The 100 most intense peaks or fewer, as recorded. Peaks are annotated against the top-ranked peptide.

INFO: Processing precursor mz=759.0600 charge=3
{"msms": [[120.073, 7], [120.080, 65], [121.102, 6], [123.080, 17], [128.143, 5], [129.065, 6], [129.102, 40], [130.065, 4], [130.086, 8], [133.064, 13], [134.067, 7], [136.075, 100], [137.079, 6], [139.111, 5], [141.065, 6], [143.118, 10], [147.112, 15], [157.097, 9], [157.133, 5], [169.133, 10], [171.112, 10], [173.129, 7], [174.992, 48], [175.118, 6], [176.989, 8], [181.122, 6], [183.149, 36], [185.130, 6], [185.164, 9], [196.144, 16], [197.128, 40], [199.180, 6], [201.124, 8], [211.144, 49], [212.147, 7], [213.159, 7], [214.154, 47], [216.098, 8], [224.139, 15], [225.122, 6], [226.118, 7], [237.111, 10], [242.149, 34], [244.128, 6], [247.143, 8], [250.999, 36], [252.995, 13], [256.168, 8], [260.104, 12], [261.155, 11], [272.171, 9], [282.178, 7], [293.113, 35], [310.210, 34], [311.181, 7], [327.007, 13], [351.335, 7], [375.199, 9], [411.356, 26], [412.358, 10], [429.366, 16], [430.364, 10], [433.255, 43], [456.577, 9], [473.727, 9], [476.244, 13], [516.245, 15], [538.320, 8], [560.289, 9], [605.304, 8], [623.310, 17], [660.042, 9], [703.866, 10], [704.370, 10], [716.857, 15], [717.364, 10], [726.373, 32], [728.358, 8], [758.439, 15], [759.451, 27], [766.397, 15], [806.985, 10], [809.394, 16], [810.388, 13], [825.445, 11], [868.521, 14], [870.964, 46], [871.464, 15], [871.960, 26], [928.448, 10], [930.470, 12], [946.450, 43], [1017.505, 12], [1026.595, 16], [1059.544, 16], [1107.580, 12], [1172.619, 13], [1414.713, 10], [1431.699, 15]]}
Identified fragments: 120.08 = imm(F), 129.10 = y1-H2O, 130.09 = y1-NH3, 136.08 = imm(Y), 137.08 = imm(Y) isotope, 147.11 = y1, 183.15 = int(PL-CO), 185.16 = int(LV-CO), 211.14 = int(PL), 212.15 = int(PL) isotope, 213.16 = int(LV), 214.15 = a2, 216.10 = int(TN), 224.14 = b2-H2O, 225.12 = b2-NH3, 242.15 = b2, 244.13 = y2-NH3, 260.10 = int(MQ), 261.16 = y2, 293.11 = int(YE), 310.21 = int(PLV), 375.20 = y3, 473.73 = y7++, 476.24 = y4, 516.25 = b4-H2O, 605.30 = y5-H2O, 623.31 = y5, 726.37 = b6-H2O, 809.39 = y6, 825.45 = b7-H2O, 870.96 = y14++, 871.46 = y14++ isotope, 871.96 = y14++ 2nd isotope, 928.45 = y7-H2O, 946.45 = y7, 1059.54 = y8, 1172.62 = y9, 1431.70 = y11
Sequence: QLYEPLVMQLIHWFTNNK isolated at M+1
Probability: 0.90
Monoisotopic mass: 2273.1667 Da
Bond coverage: 12 of 17
From protein: DNA-dependent protein kinase catalytic subunit (PRKDC, P78527)
Position in protein: 982-999
Measured neutral mass: 2274.158 Da (M+1 peak)

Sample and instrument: Material from Homo sapiens was analysed. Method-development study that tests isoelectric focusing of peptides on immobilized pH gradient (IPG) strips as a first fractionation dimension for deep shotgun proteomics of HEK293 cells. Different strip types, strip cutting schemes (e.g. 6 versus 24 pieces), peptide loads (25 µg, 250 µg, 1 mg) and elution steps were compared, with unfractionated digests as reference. The sample: run type: fraction series; strain: HEK293; material: cells; dose: 1 mg peptide; fraction: 04. The proteins had been digested by trypsin. Fragment ions were generated by HCD.